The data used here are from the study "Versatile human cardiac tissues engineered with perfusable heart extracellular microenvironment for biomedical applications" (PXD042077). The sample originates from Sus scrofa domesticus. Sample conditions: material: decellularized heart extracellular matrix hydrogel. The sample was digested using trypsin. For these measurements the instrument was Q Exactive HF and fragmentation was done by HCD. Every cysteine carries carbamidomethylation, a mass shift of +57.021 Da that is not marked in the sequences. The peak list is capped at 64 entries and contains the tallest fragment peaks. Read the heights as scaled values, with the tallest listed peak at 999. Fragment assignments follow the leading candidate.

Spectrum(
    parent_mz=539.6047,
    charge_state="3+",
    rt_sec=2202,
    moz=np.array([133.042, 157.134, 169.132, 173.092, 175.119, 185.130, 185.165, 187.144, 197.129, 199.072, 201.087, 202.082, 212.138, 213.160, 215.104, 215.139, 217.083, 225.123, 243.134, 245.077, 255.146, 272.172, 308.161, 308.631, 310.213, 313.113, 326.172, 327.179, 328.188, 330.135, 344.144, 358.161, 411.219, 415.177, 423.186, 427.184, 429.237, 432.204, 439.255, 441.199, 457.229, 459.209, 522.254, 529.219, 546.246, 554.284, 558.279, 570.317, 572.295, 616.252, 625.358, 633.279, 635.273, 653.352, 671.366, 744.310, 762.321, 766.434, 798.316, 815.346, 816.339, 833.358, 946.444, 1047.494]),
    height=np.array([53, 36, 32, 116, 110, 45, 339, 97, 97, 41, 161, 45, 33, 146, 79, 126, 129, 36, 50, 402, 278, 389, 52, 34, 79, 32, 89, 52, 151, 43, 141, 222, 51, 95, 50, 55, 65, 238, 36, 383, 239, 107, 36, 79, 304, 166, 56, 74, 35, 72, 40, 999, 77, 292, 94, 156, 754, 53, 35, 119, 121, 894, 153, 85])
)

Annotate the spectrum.
y1 +R 175.119; y2 +P 272.172; y3 +C 432.204; y4 +N 546.246; y5 +S 633.279; y6 +E 762.321; y7 +A 833.358; y8 +I 946.444; y9 +T 1047.494; b2 +IV 213.160; b3 +D 328.188; b4 +E 457.229; b5 +L 570.317; b6 +T 671.366; y2-NH3 255.146; y3-NH3 415.177; y4-NH3 529.219; y5-NH3 616.252; y5-NH3++ 308.631; y6-H2O 744.310; y7-H2O 815.346; y7-NH3 816.339; b6-H2O 653.352; b7-H2O 766.434; a2 185.165; a4 429.237; IA-CO internal 157.134; AE-CO internal 173.092; IA internal 185.130; LT-CO internal 187.144; LT-H2O internal 197.129; ES-H2O internal 199.072; AE internal 201.087; SN internal 202.082; VD internal 215.104; LT internal 215.139; ES internal 217.083; EL-H2O internal 225.123; EL internal 243.134; DE internal 245.077; VDE internal 344.144; DEL internal 358.161; DELT internal 459.209; imm C(cam) 133.042

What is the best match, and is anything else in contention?
IVDELTIAESNCPR
Chance of being right: 0.99

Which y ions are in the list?
y1, y2, y3, y4, y5, y6, y7, y8 and y9.

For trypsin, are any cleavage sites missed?
Count: 0.

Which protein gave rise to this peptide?
Collagen alpha-3(VI) chain (COL6A3, A0A8D0XST9), residues 2427 to 2440 (shared; other genes: 50).

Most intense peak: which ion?
The m/z 633.279 peak is y5, meaning the last 5 residues (SNCPR), charge 1+.